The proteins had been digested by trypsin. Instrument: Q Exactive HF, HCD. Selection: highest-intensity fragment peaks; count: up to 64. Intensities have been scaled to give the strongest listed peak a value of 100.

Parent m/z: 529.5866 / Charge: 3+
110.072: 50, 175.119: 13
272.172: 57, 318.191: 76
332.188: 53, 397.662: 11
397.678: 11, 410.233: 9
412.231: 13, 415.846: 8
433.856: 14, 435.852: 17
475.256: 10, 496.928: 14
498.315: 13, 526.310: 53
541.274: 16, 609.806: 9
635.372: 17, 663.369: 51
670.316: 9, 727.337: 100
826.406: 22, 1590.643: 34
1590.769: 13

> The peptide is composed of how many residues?
Number of residues: 13.

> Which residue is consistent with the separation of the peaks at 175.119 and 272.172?
The gap is 97.053, which matches proline (P), residue mass 97.053.

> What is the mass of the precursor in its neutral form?
From (m/z − 1.00728) × 3 we get 1585.738 Da.

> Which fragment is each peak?
m/z 175.119: y1
m/z 272.172: y2
m/z 526.310: b4
m/z 663.369: b5
m/z 332.188: b5²⁺
m/z 410.233: b7²⁺
m/z 412.231: y4-H3PO4
m/z 541.274: y5-H3PO4
m/z 670.316: y6-H3PO4
m/z 727.337: y7-H3PO4
m/z 826.406: y8-H3PO4
m/z 498.315: a4
m/z 635.372: a5
m/z 496.928: p-H3PO4³⁺
m/z 110.072: imm H

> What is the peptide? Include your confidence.
RIQQHVGEEAS[Phospho]PR
Reliability: 99%

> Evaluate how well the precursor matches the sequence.
Referenced to the computed m/z of 529.5860, the error is +1.1 ppm.

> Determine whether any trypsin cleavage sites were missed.
Yes, 1: after R1.

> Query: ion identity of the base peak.
m/z 727.337 = y7-H3PO4; the last 7 residues (GEEASPR), charge 1+ after loss of phosphoric acid.

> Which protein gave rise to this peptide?
Rho guanine nucleotide exchange factor 40 (ARHGEF40, Q8TER5), residues 951 to 963.